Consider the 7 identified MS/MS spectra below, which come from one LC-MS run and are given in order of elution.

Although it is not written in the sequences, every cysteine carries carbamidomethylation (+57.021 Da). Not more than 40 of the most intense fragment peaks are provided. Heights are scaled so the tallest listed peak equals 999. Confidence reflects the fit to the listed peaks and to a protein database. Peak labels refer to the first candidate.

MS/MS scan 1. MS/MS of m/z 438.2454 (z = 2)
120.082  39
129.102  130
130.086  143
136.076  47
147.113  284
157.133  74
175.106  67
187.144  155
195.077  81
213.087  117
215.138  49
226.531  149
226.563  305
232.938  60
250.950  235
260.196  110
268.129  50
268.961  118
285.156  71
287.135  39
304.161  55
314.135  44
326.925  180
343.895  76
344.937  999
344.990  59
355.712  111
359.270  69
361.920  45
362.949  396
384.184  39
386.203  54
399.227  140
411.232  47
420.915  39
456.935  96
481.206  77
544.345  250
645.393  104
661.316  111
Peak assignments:
  147.11 y_1
  260.20 y_2
  359.27 y_3
  544.35 y_5
  645.39 y_6
  129.10 y_1-H2O
  130.09 y_1-NH3
  213.09 b_2-H2O
  314.14 b_3-H2O
  285.16 internal GQV
  287.14 internal TGQ
  386.20 internal TGQV
Candidate: [Acetyl]-STTGQVIK
How sure: 99%
Chemical formula: C37H66N10O14
Intensity explained: 27%
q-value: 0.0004
Order taken from the database: S1-T2, G4-Q5

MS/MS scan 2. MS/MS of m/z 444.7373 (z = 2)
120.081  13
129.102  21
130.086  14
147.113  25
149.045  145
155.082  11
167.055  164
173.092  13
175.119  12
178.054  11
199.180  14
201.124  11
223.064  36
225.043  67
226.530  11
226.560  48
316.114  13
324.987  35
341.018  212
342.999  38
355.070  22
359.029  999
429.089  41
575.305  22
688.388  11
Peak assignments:
  147.11 y_1
  575.31 y_5
  688.39 y_6
  129.10 y_1-H2O
  130.09 y_1-NH3
  173.09 a_2
Candidate: EALDEAIK
How sure: 90%
Chemical formula: C38H65N9O15
Intensity explained: 5%
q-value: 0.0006
Order taken from the database: E1-A2, D4-I7

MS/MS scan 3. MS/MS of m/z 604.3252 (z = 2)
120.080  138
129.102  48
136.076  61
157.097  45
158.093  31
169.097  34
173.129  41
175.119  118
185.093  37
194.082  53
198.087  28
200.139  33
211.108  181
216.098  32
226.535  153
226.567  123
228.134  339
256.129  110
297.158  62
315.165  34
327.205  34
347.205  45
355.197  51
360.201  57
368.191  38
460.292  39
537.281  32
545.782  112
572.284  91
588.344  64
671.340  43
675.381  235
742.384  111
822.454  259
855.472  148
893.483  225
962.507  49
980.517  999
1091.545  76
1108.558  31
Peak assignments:
  175.12 y_1
  347.21 y_3
  460.29 y_4
  588.34 y_5
  675.38 y_6
  822.45 y_7
  893.48 y_8
  980.52 y_9
  1108.56 y_10
  228.13 b_2
  315.17 b_3
  962.51 b_9
  158.09 y_1-NH3
  1091.55 y_10-NH3
  545.78 y_10-H2O²⁺
  211.11 b_2-NH3
  297.16 b_3-H2O
  368.19 b_4-H2O
  200.14 a_2
  198.09 internal QS-H2O
  216.10 internal QS
  120.08 imm F
Candidate: VQSAFSQITAR
How sure: 99%
Chemical formula: C52H86N16O17
Intensity explained: 71%
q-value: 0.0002
Order taken from the database: none

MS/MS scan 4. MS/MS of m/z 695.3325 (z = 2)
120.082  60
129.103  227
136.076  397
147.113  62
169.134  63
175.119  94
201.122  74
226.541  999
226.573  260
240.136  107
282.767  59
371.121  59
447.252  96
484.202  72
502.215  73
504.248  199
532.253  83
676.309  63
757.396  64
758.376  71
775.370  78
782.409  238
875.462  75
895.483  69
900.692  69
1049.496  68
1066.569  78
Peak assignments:
  147.11 y_1
  504.25 y_4
  676.31 y_6
  775.37 y_7
  502.22 b_5
  129.10 y_1-H2O
  484.20 b_5-H2O
  201.12 a_2
Candidate: LDDGTIVGDPMEK
How sure: 90%
Chemical formula: C58H96N14O23S
Intensity explained: 22%
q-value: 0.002
Order taken from the database: L1-T5, G8-D9, P10-E12

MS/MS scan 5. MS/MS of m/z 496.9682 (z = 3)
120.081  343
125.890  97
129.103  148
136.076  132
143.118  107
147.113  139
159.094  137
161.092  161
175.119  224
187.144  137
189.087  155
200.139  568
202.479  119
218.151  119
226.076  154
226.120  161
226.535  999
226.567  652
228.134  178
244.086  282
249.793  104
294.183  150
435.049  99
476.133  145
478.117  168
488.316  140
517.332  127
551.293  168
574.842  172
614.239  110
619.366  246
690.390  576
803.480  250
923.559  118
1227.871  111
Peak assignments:
  147.11 y_1
  218.15 y_2
  517.33 y_5
  923.56 y_9
  574.84 y_11²⁺
  228.13 b_2
  129.10 y_1-H2O
  200.14 a_2
Candidate: NIIPQVGIHSVLAK
How sure: 90%
Chemical formula: C68H117N19O18
Intensity explained: 20%
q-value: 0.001
Order taken from the database: N1-I2, P4-Q5, V6-H9, S10-L12

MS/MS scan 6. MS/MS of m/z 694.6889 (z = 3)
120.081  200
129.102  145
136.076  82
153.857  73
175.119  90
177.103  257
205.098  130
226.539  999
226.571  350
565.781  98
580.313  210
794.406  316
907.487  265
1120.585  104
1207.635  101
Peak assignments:
  175.12 y_1
  580.31 y_4
  794.41 y_6
  907.49 y_7
  1120.59 y_10
  1207.64 y_11
  205.10 b_2
  177.10 a_2
  120.08 imm F
  136.08 imm Y
Candidate: GFENALDKSGGVLVDEYLR
How sure: 90%
Chemical formula: C92H144N24O31
Intensity explained: 51%
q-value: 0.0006
Order taken from the database: G1-F2, E3-K8, G10-V12, V14-D15, E16-L18

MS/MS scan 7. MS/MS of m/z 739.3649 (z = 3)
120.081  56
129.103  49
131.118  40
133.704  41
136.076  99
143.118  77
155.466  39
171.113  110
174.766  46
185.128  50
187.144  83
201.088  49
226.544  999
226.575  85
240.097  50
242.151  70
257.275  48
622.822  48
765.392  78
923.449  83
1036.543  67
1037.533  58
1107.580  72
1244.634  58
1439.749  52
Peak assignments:
  765.39 y_6
  923.45 y_8
  1036.54 y_9
  1107.58 y_10
  1244.63 y_11
  622.82 y_11²⁺
  171.11 b_2
  143.12 a_2
  136.08 imm Y
Candidate: VAEQMGNLEHALSAYENALR
How sure: 90%
Chemical formula: C94H150N28O32S
Intensity explained: 28%
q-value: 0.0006
Order taken from the database: V1-A2, E3-E9, S13-A14, Y15-R20

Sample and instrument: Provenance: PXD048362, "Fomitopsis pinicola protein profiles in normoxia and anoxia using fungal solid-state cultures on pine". In terms of species, the sample is from Fomitopsis pinicola. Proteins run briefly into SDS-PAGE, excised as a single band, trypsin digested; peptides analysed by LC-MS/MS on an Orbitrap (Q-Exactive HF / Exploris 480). The protein sample was treated with trypsin for digestion. Acquisition was done on Orbitrap Exploris 480.